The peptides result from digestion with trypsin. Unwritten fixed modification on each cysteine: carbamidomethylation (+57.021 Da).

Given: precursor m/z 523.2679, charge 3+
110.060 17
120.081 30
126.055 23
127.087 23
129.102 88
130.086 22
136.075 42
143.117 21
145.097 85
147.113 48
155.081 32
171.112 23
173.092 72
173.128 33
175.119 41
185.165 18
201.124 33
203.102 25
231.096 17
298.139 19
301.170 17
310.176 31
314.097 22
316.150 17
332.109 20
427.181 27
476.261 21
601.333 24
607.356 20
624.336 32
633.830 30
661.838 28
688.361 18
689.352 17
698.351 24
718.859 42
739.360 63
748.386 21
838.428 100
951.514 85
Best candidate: ATEDSIIVDGKEYK
Confidence in the match: almost certain, 99%
Mods: none
Mass error: +2.6 ppm
Backbone bonds with an ion: 8 of 13
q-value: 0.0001
Peak identities: y1-H2O (129.102), y1-NH3 (130.086), imm. Y (136.075), a2 (145.097), y1 (147.113), b2-H2O (155.081), b2 (173.092), internal SI-CO (173.128), internal SI (201.124), internal TE-CO (203.102), internal TE (231.096), internal DSI-H2O (298.139), y2 (310.176), internal EDS-H2O (314.097), internal DSI (316.150), internal EDS (332.109), y8²⁺ (476.261), y5 (624.336), y11²⁺ (633.830), y12-H2O²⁺ (689.352), y12²⁺ (698.351), y6 (739.360), y7 (838.428), y8 (951.514)